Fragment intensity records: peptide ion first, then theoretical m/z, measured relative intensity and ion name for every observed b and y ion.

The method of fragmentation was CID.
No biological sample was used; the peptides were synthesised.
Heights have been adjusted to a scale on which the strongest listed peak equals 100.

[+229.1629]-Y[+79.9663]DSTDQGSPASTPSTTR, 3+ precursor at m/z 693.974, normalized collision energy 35
331.677=1.0 [y6^2+]
377.214=3.0 [y3]
459.238=100.0 [y9^2+]
464.246=1.0 [y4]
473.200=2.0 [b1]
502.754=8.0 [y10^2+]
531.265=8.0 [y11^2+]
561.299=36.0 [y5]
588.227=5.0 [b2]
595.294=9.0 [y12^2+]
652.807=7.0 [y13^2+]
662.347=43.0 [y6]
675.259=9.0 [b3]
749.379=22.0 [y7]
776.307=4.0 [b4]
804.361=3.0 [y16^2+]
820.416=5.0 [y8]
891.333=11.0 [b5]
917.469=55.0 [y9]
1004.501=2.0 [y10]
1019.392=9.0 [b6]
1061.522=4.0 [y11]
1076.413=3.0 [b7]
1163.446=28.0 [b8]

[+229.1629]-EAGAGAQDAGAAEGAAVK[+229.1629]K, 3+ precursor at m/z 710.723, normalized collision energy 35
302.223=1.7 [y3^2+]
337.742=5.0 [y4^2+]
359.213=13.3 [b1]
373.260=11.7 [y5^2+]
401.771=36.7 [y6^2+]
430.250=10.0 [b2]
466.292=20.0 [y7^2+]
487.271=16.7 [b3]
501.811=15.0 [y8^2+]
504.371=60.0 [y2]
537.329=21.7 [y9^2+]
558.308=35.0 [b4]
565.840=28.3 [y10^2+]
601.359=88.3 [y11^2+]
603.439=48.3 [y3]
615.330=53.3 [b5]
658.872=26.7 [y12^2+]
674.476=100.0 [y4]
686.367=58.3 [b6]
722.901=3.3 [y13^2+]
745.513=25.0 [y5]
758.420=3.3 [y14^2+]
786.931=6.7 [y15^2+]
802.535=85.0 [y6]
814.426=26.7 [b7]
822.449=11.7 [y16^2+]
850.960=23.3 [y17^2+]
886.479=23.3 [y18^2+]
929.453=50.0 [b8]
931.577=36.7 [y7]
992.529=8.3 [b18^2+]
1000.490=28.3 [b9]
1002.615=35.0 [y8]
1057.511=18.3 [b10]
1073.652=5.0 [y9]
1128.548=25.0 [b11]
1130.673=15.0 [y10]
1199.585=8.3 [b12]
1201.710=3.3 [y11]
1328.628=6.7 [b13]
1456.687=3.3 [b15]

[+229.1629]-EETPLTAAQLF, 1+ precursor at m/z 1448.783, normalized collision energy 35
488.255=8.0 [b2]
589.303=19.0 [b3]
686.356=1.0 [b4]
799.440=20.0 [b5]
860.488=7.0 [y8]
900.488=25.0 [b6]
961.535=1.0 [y9]
971.525=35.0 [b7]
1042.562=44.0 [b8]
1170.620=97.0 [b9]
1283.704=100.0 [b10]